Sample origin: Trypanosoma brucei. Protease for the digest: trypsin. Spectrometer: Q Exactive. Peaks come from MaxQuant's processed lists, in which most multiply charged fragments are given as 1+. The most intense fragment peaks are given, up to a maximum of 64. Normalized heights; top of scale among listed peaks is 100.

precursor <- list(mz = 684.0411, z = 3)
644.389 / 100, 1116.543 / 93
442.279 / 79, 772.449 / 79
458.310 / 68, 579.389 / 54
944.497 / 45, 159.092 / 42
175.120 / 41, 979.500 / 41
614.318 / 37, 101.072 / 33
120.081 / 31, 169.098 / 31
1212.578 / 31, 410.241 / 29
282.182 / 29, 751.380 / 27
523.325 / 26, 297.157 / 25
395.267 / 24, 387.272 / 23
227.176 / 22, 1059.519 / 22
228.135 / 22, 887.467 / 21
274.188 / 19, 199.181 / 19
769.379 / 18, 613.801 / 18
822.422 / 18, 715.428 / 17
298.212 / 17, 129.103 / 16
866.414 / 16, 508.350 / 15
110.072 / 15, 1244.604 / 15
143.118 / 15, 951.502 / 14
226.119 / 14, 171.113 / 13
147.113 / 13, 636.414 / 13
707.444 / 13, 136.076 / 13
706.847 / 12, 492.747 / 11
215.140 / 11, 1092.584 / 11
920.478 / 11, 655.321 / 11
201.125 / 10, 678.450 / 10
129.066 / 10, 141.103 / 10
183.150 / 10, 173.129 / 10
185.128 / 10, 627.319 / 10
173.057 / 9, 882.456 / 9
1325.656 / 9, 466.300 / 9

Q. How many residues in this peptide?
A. 21 residues long.

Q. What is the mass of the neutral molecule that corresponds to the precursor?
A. The m/z less the proton mass (1.00728), all multiplied by 3, is 2049.101 Da.

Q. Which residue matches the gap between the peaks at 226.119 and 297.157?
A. Difference 71.038, in line with alanine (A) (residue mass 71.037).

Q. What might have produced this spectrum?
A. GAPAILLAVQGDGDGAWALVR
Match confidence: very high

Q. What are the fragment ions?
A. [(101.072, "a2"), (129.066, "b2"), (141.103, "int AP-CO"), (143.118, "int AV-CO"), (159.092, "Imm-W"), (169.098, "int AP"), (171.113, "int AV"), (173.057, "int GD"), (175.120, "y1"), (185.128, "int AI"), (199.181, "int IL-CO"), (226.119, "b3"), (227.176, "int IL"), (228.135, "int VQ"), (274.188, "y2"), (282.182, "int PAI"), (297.157, "b4"), (298.212, "int AIL"), (387.272, "y3"), (395.267, "int PAIL"), (410.241, "b5"), (458.310, "y4"), (508.350, "int PAILL"), (523.325, "b6"), (579.389, "int PAILLA"), (613.801, "y12-H2O(2+)"), (636.414, "b7"), (644.389, "y5"), (707.444, "b8"), (715.428, "y6"), (772.449, "y7"), (887.467, "y8"), (944.497, "y9"), (1059.519, "y10"), (1116.543, "y11"), (1244.604, "y12"), (1325.656, "y13-H2O")]

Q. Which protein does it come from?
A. ER membrane protein complex subunit 1 (Tb04.5E12.1170, Q57ZY7), residues 299 to 319.

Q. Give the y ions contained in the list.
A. y1, y2, y3, y4, y5, y6, y7, y8, y9, y10, y11 and y12.